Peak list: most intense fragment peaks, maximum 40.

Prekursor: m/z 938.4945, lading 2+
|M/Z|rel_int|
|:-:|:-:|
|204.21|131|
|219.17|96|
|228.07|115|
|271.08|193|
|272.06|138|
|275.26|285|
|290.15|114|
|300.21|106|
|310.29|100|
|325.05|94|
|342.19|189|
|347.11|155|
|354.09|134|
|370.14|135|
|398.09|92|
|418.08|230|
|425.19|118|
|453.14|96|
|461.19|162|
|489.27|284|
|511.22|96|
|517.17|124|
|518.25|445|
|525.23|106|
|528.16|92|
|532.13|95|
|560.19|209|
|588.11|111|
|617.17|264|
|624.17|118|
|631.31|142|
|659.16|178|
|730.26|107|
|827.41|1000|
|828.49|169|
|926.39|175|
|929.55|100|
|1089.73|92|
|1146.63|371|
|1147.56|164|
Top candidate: VAAGAM(+15.99)AAAGYVPIVGWAGK
How sure: 99%
Modified residues: oxidation on M6 | Formula: C86H134N22O23S | Mass error: +1.7 ppm | Intensity explained: 71% | Bond coverage: 13 of 19 | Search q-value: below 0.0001 | Organism: Bacillus subtilis | Residues the ladder does not order: V1-A5, P13-I14, G19-K20
Fragment matches: 827.41 is y8, 518.25 is y5, 1146.63 is y11, 275.26 is y3, 489.27 is a6, 617.17 is y6, 560.19 is a7, 271.08 is a4, 342.19 is a5, 659.16 is b8, 926.39 is y9, 828.49 is y8 iso1, 1147.56 is y11 iso1, 461.19 is y4, 631.31 is a8, 370.14 is b5, 204.21 is y2, 517.17 is b6, 588.11 is b7, 730.26 is b9 or y7, 929.55 is prec-H2O^2, 1089.73 is y10

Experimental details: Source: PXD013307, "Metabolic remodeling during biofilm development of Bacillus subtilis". Taxon: Bacillus subtilis subsp. subtilis NCIB 3610 = ATCC 6051 = DSM 10. The sample: strain: NCIB 3610; material: pellicle biofilm cells; time: 32 h. Digestion: trypsin. Fragmented using HCD. MS2 resolution: low (0.5 m/z tolerance).